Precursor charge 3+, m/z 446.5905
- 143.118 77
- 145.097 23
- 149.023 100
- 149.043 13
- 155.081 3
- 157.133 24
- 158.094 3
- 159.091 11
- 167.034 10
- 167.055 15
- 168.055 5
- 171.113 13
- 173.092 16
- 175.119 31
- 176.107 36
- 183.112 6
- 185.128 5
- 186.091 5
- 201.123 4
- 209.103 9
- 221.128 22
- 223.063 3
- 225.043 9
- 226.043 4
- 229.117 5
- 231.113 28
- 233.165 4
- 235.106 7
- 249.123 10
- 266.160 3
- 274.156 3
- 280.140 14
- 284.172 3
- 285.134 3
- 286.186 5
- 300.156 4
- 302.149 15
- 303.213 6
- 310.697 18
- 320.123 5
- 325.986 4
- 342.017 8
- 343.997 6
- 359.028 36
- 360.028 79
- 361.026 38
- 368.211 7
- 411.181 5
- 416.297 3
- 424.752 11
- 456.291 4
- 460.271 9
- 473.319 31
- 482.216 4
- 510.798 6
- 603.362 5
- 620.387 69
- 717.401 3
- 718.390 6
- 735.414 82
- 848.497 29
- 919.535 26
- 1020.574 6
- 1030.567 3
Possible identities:
* GLFTAIDFGLKR	secure
PTMs: none; Chemical formula: C63H100N16O16; Calculated mass: 1336.7503 Da; Explained intensity: 56%; Cleavages seen: 10 of 11; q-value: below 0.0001; From protein: Sphingomyelin phosphodiesterase (SMPD1, F6PH25); Organism: Equus caballus; Residues whose order the peaks leave open: G1-L2
Ion assignments: y1 (175.12) | y2 (303.21) | y3 (416.30) | y4 (473.32) | y5 (620.39) | y5++ (310.70) | y6 (735.41) | y6++ (368.21) | y7 (848.50) | y7++ (424.75) | y8 (919.54) | y8++ (460.27) | y9 (1020.57) | y9++ (510.80) | b2 (171.11) | y1-NH3 (158.09) | y2-NH3 (286.19) | y4-NH3 (456.29) | y5-NH3 (603.36) | y6-H2O (717.40) | a2 (143.12) | int TA-CO (145.10) | int TA-H2O (155.08) | int AI-CO (157.13) | int TA (173.09) | int AI (185.13) | int ID-CO (201.12) | int FT-CO (221.13) | int ID (229.12) | int FT-H2O (231.11) | int FT (249.12) | int AID (300.16) | int DFG (320.12)

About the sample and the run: The sample is from Equus caballus. Digestion enzyme: trypsin. Frag. method: HCD.